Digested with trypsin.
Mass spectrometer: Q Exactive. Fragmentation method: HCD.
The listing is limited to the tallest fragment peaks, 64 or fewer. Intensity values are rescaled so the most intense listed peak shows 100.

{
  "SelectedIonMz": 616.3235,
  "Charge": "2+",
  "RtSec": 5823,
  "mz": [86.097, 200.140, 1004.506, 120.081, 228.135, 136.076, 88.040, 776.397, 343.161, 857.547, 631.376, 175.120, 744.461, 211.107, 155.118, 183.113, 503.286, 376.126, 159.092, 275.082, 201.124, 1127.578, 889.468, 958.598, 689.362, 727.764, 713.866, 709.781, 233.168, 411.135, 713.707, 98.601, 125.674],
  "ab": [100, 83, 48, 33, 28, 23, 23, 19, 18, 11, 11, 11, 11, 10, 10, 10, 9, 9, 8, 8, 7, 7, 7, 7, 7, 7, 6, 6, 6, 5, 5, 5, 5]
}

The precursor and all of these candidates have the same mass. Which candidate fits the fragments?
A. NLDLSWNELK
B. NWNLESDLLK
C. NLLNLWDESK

A
The b and y ion matches total 7 for A, 0 for B and 2 for C.

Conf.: 99%
Assignments:
  86.10 immonium L/I
  88.04 immonium D
  159.09 immonium W
  183.11 int(LS-H2O)
  200.14 a2
  201.12 int(LS)
  211.11 b2-NH3
  228.14 b2
  343.16 b3
  503.29 y4
  689.36 y5
  776.40 y6
  889.47 y7
  1004.51 y8
Likely interfering peptide: C(cam)NTLITLIER (2+), giving y1 175.12, b2 275.08, b3 376.13, y5 631.38, y6 744.46, y7 857.55, y8 958.60